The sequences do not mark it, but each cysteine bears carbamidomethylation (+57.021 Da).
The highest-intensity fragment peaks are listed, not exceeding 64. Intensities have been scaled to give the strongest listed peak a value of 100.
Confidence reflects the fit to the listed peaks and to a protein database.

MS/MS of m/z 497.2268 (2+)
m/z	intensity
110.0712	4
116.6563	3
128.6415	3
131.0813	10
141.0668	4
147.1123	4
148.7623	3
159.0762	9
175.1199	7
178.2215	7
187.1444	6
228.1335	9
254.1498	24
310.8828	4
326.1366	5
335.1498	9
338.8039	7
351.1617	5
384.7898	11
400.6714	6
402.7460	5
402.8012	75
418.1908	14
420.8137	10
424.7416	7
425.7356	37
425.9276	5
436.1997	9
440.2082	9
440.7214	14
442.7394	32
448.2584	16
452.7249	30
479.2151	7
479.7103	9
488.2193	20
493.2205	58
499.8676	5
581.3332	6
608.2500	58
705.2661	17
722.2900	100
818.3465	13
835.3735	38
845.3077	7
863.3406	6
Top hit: GTLNDGTCR
ID confidence: 99%
PTMs: only the fixed ones
Formula: C37H64N14O16S
Calculated monoisotopic mass: 992.4345 Da
Share of listed intensity explained: 53%
Bonds covered: 7 of 8
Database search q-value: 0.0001
Order not shown by the fragments: G1-T2
Annotation: 131.0813 -> a2, 141.0668 -> b2-H2O, 159.0762 -> b2, 175.1199 -> y1, 228.1335 -> internal-LN, 254.1498 -> b3-H2O, 335.1498 -> y2, 418.1908 -> y7++, 436.1997 -> y3, 488.2193 -> prec-H2O++, 493.2205 -> y4, 608.2500 -> y5, 705.2661 -> y6-NH3, 722.2900 -> y6, 818.3465 -> y7-NH3, 835.3735 -> y7

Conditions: The peptides result from digestion with trypsin. Tandem mass spectra were obtained on Orbitrap Fusion Lumos by means of HCD fragmentation.